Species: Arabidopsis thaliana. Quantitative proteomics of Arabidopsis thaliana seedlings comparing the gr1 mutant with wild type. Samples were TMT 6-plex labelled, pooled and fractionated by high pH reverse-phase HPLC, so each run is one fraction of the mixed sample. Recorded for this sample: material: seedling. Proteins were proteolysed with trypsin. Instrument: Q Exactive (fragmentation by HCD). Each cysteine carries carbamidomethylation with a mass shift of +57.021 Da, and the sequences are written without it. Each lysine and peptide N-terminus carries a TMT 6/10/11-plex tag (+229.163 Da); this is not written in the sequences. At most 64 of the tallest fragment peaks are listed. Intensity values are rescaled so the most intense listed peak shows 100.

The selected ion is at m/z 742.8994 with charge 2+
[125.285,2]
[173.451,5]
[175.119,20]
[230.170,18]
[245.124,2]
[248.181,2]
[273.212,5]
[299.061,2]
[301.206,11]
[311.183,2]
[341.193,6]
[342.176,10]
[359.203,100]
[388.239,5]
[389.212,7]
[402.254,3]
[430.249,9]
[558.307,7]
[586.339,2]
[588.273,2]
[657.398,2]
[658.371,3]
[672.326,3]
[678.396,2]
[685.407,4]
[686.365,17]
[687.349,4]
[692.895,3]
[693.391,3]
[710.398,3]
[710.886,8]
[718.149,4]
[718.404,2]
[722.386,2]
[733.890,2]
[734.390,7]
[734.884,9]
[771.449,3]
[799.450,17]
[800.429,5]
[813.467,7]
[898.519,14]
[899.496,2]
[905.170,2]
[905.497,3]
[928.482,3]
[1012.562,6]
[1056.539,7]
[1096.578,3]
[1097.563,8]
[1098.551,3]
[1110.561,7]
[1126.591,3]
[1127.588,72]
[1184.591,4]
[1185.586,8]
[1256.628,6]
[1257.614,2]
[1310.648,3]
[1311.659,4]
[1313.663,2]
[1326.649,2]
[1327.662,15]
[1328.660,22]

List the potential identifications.
ASPTVQPADVDR (near certain)

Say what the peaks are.
- y1, 175.119
- y3, 389.212
- y6, 672.326
- y10, 1097.563
- y11, 1184.591
- b1, 301.206
- b2, 388.239
- b4, 586.339
- b5, 685.407
- b6, 813.467
- b9, 1096.578
- a1, 273.212
- prec-18^2+, 733.890
- prec-17^2+, 734.390
- cleaved tag, 230.170

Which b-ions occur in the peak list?
b1, b2, b4, b5, b6 and b9.

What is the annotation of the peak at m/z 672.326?
The annotation at m/z 672.326 is y6, which stands for the last 6 residues (PADVDR), charge 1+.